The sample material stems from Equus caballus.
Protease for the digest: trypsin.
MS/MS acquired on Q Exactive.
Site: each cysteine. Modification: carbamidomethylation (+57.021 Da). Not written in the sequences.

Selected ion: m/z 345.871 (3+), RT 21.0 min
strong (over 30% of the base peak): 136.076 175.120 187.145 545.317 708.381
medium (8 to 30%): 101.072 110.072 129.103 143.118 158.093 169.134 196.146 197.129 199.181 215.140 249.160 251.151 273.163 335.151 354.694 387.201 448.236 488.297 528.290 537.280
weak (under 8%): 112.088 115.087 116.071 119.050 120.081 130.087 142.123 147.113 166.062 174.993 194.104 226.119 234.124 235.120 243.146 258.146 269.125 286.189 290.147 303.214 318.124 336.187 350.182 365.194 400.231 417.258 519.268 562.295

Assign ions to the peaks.
ion	m/z
y1	175.12
y2	303.21
y3	417.26
y4	488.30
y5	545.32
y5++	273.16
y6	708.38
y6++	354.69
b2	215.14
y1-NH3	158.09
y2-NH3	286.19
y3-NH3	400.23
y5-NH3	528.29
b2-H2O	197.13
a2	187.15
int NK	243.15
immonium R-NH3	112.09
immonium Y	136.08

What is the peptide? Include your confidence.
TLIYGANKR
Est. probability: 99%
Not ruled out: n/a

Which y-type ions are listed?
y1, y2, y3, y4, y5 and y6.

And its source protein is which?
Immmunoglobulin lambda light chain variable region (IGL, A0A0A1E955), residues 67 to 75.

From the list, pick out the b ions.
b2.